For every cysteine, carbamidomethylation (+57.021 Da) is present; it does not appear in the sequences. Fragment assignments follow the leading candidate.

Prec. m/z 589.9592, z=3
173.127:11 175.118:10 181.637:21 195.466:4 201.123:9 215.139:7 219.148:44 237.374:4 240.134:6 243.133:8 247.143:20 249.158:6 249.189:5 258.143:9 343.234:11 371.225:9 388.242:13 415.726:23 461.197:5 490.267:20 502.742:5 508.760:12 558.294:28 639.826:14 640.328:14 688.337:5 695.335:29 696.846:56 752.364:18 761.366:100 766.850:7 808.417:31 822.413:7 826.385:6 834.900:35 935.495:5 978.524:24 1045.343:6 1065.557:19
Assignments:
- y1 +R, 175.118
- y3 +GR, 388.242
- y7^2, 415.726
- y9^2 +AD, 508.760
- y10^2 +V, 558.294
- y11^2 +Y, 639.826
- y12^2 +N, 696.846
- y13^2 +E, 761.366
- y14^2 +F, 834.900
- b2 +VF, 247.143
- b6, 752.364
- y4-H2O^2, 243.133
- y12-NH3^2, 688.337
- y14-NH3^2, 826.385
- a2, 219.148
- y11^2 iso1, 640.328
Possible identities: {"VFENYVADVEVDGRR": "almost certain"}
Calculated mass: 1766.8588 Da; Mass error: -1.7 ppm; Matched intensity: 61%; Backbone bonds with an ion: 9 of 14; Protein match: GTP-binding protein RHO1 (RHO1, P06780); Position in protein: 43-57; Neutral mass: 1766.856 Da; Specificity: one end was not made by the enzyme

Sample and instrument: The sample was taken from Saccharomyces cerevisiae. The sample was digested using trypsin. Acquisition: HCD on Orbitrap Eclipse.